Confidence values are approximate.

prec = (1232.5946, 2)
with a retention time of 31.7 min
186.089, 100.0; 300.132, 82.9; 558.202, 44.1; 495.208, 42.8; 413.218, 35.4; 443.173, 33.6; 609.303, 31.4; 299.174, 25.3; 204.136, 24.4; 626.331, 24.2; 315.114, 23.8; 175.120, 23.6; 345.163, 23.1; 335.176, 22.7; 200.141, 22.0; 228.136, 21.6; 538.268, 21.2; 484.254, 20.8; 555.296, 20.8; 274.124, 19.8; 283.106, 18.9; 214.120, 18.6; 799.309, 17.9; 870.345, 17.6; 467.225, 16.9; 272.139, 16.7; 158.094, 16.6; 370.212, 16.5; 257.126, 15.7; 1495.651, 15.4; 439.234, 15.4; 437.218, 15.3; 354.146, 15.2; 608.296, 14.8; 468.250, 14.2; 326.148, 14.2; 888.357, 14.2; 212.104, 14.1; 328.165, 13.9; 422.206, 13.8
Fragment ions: 204.136 y2 +GK, 335.176 y3 +M, 495.208 y4 +C(cam), 608.296 y5 +I, 1495.651 y14, 186.089 b2 +NA, 300.132 b3 +N, 413.218 b4 +I, 484.254 b5 +A, 555.296 b6 +A, 626.331 b7 +A, 283.106 b3-NH3, 467.225 b5-NH3, 538.268 b6-NH3, 609.303 b7-NH3, 158.094 a2, 272.139 a3, 200.141 NI-CO internal, 214.120 AAA internal, 228.136 NI internal, 274.124 IC(cam) internal, 299.174 ANI internal, 315.114 PGC(cam) internal, 345.163 AIC(cam) internal, 370.212 ANIA internal, 443.173 PGC(cam)Q internal, 558.202 PGC(cam)QD internal
Peptide call: NANIAAAMVLPGC(cam)QDTGTAIC(cam)MGK
Match probability: 0.90
PTMs: carbamidomethylation on C13 and carbamidomethylation on C21; Molecular formula: C100H170N30O34S4; Theoretical neutral mass: 2463.1379 Da; Share of listed intensity explained: 79%; Measured neutral mass: 2463.175 Da; Order not shown by the fragments: N1-A2, M8-L10, P11-A19, G23-K24

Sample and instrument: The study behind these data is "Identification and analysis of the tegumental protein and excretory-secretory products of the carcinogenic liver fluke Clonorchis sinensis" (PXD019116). Species listed for the study: Rattus norvegicus and Clonorchis sinensis. Enzymatic digestion was performed using trypsin. Instrument | LTQ Orbitrap Elite.